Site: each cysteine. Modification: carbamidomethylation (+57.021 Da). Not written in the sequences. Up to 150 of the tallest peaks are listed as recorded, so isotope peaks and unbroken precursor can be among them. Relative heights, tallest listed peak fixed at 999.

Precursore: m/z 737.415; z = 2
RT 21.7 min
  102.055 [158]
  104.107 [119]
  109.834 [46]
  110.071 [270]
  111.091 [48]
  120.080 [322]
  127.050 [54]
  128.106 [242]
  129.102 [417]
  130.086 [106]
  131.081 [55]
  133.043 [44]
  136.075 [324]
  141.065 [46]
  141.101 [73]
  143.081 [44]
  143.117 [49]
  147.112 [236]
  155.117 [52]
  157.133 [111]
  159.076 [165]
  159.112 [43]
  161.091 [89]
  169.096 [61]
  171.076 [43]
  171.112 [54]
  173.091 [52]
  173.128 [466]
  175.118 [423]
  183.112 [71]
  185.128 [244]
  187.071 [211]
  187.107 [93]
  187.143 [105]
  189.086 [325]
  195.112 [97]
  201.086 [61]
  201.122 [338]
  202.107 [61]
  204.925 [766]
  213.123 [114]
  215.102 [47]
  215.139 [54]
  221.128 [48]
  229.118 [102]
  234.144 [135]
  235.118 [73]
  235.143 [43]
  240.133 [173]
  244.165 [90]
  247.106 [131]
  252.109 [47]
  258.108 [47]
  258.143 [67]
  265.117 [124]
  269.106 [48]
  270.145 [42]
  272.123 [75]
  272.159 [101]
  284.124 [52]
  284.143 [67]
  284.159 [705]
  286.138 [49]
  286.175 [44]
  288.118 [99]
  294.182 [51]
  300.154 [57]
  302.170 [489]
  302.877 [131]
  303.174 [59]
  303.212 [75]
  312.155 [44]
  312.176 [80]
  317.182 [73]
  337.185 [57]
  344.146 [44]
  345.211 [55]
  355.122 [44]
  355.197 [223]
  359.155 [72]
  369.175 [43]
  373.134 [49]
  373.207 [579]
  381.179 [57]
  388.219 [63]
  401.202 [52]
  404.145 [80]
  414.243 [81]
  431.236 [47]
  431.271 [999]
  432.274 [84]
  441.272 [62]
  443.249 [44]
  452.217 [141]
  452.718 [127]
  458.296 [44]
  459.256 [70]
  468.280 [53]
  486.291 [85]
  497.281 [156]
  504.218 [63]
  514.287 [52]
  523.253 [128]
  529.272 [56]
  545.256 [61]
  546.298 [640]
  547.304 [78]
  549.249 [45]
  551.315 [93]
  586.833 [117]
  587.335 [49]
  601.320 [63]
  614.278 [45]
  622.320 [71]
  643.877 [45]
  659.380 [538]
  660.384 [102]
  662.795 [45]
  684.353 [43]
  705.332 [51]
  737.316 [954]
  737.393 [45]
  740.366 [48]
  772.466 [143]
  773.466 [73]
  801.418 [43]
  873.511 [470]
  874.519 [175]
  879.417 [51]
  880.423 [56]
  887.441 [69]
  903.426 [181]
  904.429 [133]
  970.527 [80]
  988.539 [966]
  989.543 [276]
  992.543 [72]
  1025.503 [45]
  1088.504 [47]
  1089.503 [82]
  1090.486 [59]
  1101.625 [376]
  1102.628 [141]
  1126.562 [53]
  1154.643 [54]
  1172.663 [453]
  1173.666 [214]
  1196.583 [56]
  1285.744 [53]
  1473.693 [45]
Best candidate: TSIAIDTIIN(deam)QKR 0.98
Modified residues: deamidation on N10; Chemical formula: C63H112N18O22; Matched intensity: 53%; Bonds covered: 11 of 12; Neutral mass: 1472.815 Da; Residues whose order the peaks leave open: T1-S2
Marked peaks:
ion	m/z
y1	175.118
y2	303.212
y3	431.271
y4	546.298
y5	659.380
y6	772.466
y7	873.511
y8	988.539
y9	1101.625
y9++	551.315
y10	1172.663
y10++	586.833
y11	1285.744
b2	189.086
b3	302.170
b4	373.207
b5	486.291
b6	601.320
y3-NH3	414.243
y4-NH3	529.272
y8-H2O	970.527
y10-H2O	1154.643
b2-H2O	171.076
b3-H2O	284.159
b4-H2O	355.197
b5-H2O	468.280
b7-H2O	684.353
a2	161.091
a4	345.211
a5	458.296
internal-IA-CO	157.133
internal-SI-CO	173.128
internal-SI-H2O	183.112
internal-IA	185.128
internal-TI-CO	187.143
internal-SI	201.122
internal-TI	215.139
internal-ID	229.118
internal-SIA	272.159
internal-AID	300.154
internal-AIDT	401.202
internal-IDTI	443.249
b3 M+1	303.174
y3 M+1	432.274
y4 M+1	547.304
y10++ M+1	587.335
y5 M+1	660.384
y6 M+1	773.466
y7 M+1	874.519
y8 M+1	989.543
y9 M+1	1102.628
y10 M+1	1173.666

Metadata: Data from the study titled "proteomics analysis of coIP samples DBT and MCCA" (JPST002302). In terms of species, the sample is from Mus musculus. The sample: genotype: wild type; treatment: anti-DBT antibody pull-down. Cleaved with trypsin. Recorded with HCD fragmentation (instrument: Q Exactive).